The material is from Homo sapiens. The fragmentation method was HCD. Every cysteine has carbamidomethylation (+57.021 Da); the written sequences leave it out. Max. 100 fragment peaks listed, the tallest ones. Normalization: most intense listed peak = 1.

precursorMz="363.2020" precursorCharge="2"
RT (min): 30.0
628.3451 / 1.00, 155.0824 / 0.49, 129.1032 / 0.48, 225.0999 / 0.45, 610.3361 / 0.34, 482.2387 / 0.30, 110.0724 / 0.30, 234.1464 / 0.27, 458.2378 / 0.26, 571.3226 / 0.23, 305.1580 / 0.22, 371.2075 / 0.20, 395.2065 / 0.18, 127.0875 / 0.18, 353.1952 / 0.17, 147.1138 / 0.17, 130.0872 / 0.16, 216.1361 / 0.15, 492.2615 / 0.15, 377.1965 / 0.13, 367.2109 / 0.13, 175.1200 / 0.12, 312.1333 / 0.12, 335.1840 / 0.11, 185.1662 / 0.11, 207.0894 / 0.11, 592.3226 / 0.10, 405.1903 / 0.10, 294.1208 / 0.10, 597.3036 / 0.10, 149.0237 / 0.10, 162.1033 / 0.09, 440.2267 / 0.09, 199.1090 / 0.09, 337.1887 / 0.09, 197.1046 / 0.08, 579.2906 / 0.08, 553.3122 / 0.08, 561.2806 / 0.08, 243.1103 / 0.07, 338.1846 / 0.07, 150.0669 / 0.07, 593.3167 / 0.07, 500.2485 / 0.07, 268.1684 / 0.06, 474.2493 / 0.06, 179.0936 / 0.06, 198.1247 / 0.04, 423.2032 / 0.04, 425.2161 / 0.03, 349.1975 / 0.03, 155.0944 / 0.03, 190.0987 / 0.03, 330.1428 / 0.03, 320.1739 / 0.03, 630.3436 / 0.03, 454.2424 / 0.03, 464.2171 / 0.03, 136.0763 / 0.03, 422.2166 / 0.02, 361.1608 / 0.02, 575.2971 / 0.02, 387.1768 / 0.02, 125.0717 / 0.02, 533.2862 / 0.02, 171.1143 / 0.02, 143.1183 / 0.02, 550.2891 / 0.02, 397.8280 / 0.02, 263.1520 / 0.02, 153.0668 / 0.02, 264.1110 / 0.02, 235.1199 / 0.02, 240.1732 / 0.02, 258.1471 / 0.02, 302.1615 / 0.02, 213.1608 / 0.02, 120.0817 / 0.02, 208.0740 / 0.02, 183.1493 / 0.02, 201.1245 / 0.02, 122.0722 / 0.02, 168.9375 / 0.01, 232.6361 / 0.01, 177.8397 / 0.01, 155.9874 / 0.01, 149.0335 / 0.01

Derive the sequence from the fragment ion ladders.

The precursor's neutral mass is 724.389 Da, given m/z 363.2020 and charge 2+.

y ladder (C-terminus first), start = water + proton (19.018):
y1 147.1138: +128.0960 = K
y2 234.1464: +87.0326 = S
y3 371.2075: +137.0611 = H
y4 458.2378: +87.0303 = S
y5 571.3226: +113.0848 = L/I
y6 628.3451: +57.0225 = G
Final y -> MH+: 97.05 = P

b series, N-terminal residue first, counted from a proton (1.007):
b2 155.0824: +154.0751 = possibly G + P
b3 268.1684: +113.0860 = L/I
b5 492.2615: +224.0931 = possibly H + S
b6 579.2906: +87.0291 = S
What remains between the final b ion and the whole peptide (MH+, less water)? 128.10 = K

The matched peptide is PGLSHSK, calculated mass 724.387 Da. Note that the steps do not separate L from I.

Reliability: 99%
Interpreted peaks: 110.07 (imm(H)), 127.09 (a2+), 129.10 (y1-H2O+), 130.09 (y1-NH3+), 143.12 (int(GL-CO)), 147.11 (y1+), 155.08 (b2+), 171.11 (int(GL)), 197.10 (int(SH-CO)), 201.12 (int(LS)), 207.09 (int(SH-H2O)), 216.14 (y2-H2O+), 225.10 (int(SH)), 234.15 (y2+), 240.17 (a3+), 258.15 (int(GLS)), 268.17 (b3+), 294.12 (int(SHS-H2O)), 312.13 (int(SHS)), 320.17 (int(LSH-H2O)), 337.19 (b4-H2O+), 338.18 (int(LSH)), 353.20 (y3-H2O+), 371.21 (y3+), 395.21 (int(GLSH)), 425.22 (int(LSHS)), 440.23 (y4-H2O+), 458.24 (y4+), 474.25 (b5-H2O+), 492.26 (b5+), 553.31 (y5-H2O+), 561.28 (b6-H2O+), 571.32 (y5+), 579.29 (b6+), 610.34 (y6-H2O+), 628.35 (y6+)